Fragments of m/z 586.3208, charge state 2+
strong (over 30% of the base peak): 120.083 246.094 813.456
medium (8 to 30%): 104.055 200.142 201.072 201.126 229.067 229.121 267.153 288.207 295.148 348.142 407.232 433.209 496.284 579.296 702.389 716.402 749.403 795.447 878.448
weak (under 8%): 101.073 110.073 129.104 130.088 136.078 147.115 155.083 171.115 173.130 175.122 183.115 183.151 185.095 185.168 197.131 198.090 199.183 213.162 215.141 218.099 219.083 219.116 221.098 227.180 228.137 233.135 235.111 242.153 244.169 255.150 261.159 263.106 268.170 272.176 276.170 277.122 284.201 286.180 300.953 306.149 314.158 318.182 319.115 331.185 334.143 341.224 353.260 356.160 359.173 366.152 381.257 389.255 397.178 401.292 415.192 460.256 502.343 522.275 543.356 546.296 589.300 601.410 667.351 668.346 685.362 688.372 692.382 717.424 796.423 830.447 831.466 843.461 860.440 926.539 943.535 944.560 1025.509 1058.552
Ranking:
1. MNIPGLLN[Deamidated]GNK (99%)
Chemical formula: C50H86N14O16S | Error: +17.4 ppm | Matched intensity: 41% | Backbone bonds with an ion: 8 of 10 | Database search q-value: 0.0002 | Measured neutral mass: 1170.627 Da
What each peak is: b2 = 246.094, y8 = 813.456, M immonium = 104.055, y4 = 433.209, y8++ = 407.232, b2-NH3 = 229.067, internal PGLLN[Deamidated] = 496.284, y7 = 716.402, y8-NH3 = 796.423, y1-H2O = 129.104, y3 = 318.182, y5 = 546.296, internal IPG = 268.170, a2 = 218.099, y1 = 147.115, y9 = 926.539, y1-NH3 = 130.088, internal IPGL = 381.257, a3 = 331.185, y2 = 261.159, internal GLL = 284.201

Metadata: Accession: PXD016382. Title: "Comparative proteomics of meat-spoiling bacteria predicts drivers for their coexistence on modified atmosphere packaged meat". Sample details: material: bacterial cells; medium: meat simulation medium; time: exponential growth phase. Enzyme: trypsin. How were the spectra acquired? On Q Exactive HF-X, using HCD.